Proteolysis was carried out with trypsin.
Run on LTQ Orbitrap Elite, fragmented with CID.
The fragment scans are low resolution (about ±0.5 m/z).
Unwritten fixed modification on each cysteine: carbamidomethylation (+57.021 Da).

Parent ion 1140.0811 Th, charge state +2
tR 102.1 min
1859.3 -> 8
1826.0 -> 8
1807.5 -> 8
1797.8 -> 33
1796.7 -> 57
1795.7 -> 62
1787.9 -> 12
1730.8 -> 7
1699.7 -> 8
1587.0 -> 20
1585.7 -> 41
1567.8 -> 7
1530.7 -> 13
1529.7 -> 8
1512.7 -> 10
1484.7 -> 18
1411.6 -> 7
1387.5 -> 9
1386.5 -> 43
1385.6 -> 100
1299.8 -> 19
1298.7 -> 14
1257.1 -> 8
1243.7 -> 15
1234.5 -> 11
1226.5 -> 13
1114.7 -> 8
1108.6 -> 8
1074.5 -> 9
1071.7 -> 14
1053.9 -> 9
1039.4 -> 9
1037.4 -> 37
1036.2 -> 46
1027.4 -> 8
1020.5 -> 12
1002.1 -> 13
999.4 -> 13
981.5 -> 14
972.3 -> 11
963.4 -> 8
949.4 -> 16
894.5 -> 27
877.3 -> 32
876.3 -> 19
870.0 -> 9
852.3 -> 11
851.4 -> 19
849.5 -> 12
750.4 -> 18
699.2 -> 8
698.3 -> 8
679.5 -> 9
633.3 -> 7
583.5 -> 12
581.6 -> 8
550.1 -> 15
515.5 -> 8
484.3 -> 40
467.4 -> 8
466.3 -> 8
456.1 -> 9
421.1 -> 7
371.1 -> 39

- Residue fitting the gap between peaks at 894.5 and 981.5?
  The step is 87.0; serine (S) has residue mass 87.0 and matches it.

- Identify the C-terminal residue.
  It is lysine (K).

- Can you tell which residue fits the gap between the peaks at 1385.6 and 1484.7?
  Between the peaks lies a gap of 99.1, matching valine (V), for which the residue mass is 99.1.

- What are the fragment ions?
  y_5+ 550.1; y_7+ +AE 750.4; y_8+ +T 851.4; y_12+ 1298.7; y_13+ +S 1385.6; y_14+ +V 1484.7; y_15+ +T 1585.7; y_17+ +PL 1795.7; b_3+ +NQQ 371.1; b_4+ +L 484.3; b_8+ 894.5; b_9+ +S 981.5; b_11+ +YV 1243.7; b_14+ +GQT 1529.7; y_15-H2O+ 1567.8; b_4-H2O+ 466.3; b_13-NH3+ 1411.6; b_14-NH3+ 1512.7; y_8+ iso1 852.3; y_13+ iso1 1386.5; y_17+ iso1 1796.7

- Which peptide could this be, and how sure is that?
  NQQLPLTVSYVGQTAEGAQM(+15.99)K
Posterior probability: 99%
Competing matches: none in contention